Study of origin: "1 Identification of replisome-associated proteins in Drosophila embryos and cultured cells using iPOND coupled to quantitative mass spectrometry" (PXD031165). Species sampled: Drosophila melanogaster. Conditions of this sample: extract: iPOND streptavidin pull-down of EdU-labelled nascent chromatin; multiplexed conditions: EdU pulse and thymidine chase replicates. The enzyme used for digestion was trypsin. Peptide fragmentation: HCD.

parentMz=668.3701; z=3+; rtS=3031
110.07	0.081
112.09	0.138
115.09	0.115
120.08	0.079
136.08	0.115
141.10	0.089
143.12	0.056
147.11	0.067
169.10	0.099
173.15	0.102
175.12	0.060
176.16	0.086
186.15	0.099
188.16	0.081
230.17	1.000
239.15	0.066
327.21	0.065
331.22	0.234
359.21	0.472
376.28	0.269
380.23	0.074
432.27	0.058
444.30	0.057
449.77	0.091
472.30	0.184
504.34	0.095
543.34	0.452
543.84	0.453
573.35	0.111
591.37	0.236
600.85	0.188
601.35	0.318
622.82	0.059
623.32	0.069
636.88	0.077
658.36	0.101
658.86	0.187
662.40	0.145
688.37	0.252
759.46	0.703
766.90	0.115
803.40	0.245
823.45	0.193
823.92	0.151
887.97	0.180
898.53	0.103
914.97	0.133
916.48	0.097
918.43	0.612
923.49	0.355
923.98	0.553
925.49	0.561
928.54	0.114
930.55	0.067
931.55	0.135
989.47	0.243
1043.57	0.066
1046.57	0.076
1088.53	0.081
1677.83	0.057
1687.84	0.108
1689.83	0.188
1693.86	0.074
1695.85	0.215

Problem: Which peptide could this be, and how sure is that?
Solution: (tmt)-ELTDDDAVRPASQK(tmt) (prob. 0.90)

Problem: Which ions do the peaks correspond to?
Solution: 112.09 imm(R-NH3); 141.10 int(PA-CO); 169.10 int(PA); 230.17 cleaved tag; 327.21 int(AVR); 331.22 a1; 359.21 b1; 376.28 y1; 380.23 y5(2+); 444.30 a2; 449.77 y6-NH3(2+); 472.30 b2; 504.34 y2; 543.34 y8(2+); 543.84 y8(2+)+i; 573.35 b3; 591.37 y3; 600.85 y9(2+); 622.82 b9(2+); 623.32 b9(2+)+i; 658.36 y10(2+); 662.40 y4; 688.37 b4; 759.46 y5; 803.40 b5; 898.53 y6-NH3; 918.43 b6; 989.47 b7; 1088.53 b8

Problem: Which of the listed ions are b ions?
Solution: b1, b2, b3, b4, b5, b6, b7, b8 and b9.

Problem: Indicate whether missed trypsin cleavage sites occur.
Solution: No site was missed.

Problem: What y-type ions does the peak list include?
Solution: y1, y2, y3, y4, y5, y8, y9 and y10.

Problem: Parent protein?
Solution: GH07340p (Dmel\CG7556, Q9VWL4), residues 283 to 296.